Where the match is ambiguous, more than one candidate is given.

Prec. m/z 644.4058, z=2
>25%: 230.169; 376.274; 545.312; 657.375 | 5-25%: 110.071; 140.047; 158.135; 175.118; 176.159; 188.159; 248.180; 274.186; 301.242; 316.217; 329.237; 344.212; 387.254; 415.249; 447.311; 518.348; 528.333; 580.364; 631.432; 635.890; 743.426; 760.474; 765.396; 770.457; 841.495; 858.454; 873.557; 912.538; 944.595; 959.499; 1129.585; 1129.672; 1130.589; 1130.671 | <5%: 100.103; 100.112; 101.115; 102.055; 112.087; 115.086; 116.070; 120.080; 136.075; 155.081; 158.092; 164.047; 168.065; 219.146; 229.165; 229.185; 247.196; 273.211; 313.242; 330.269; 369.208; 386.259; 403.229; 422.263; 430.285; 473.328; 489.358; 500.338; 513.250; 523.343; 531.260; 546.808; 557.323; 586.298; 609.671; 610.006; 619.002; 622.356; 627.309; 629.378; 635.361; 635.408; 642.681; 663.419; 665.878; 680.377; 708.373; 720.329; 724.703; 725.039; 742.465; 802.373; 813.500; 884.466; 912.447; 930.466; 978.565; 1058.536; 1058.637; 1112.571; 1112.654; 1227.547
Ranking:
1. [TMT6plex]-NALELAAK[TMT6plex]: confident
Calculated mass: 1286.7964 Da | Precursor error: +0.5 ppm | Explained intensity: 49% | Bond coverage: 7 of 7 | Taxon: Nematostella vectensis
Fragment ions: imm(E) (102.06); intact tag (230.17); y4²⁺ (316.22); b1 (344.21); y1 (376.27); a2 (387.25); b2 (415.25); y2-NH3 (430.29); y2 (447.31); a3 (500.34); y3 (518.35); b3 (528.33); a4 (629.38); y4 (631.43); prec-NH3²⁺ (635.89); b4 (657.38); y5-H2O (742.47); y5 (760.47); b5 (770.46); a6 (813.50); b6 (841.50); y6 (873.56); b7 (912.54); y7 (944.60)

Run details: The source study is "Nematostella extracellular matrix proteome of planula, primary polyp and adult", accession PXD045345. Species: Nematostella vectensis. The sample: material: decellularized mesoglea (extracellular matrix). The peptides come from proteins digested with trypsin. The experiment used Q Exactive as its mass spectrometer.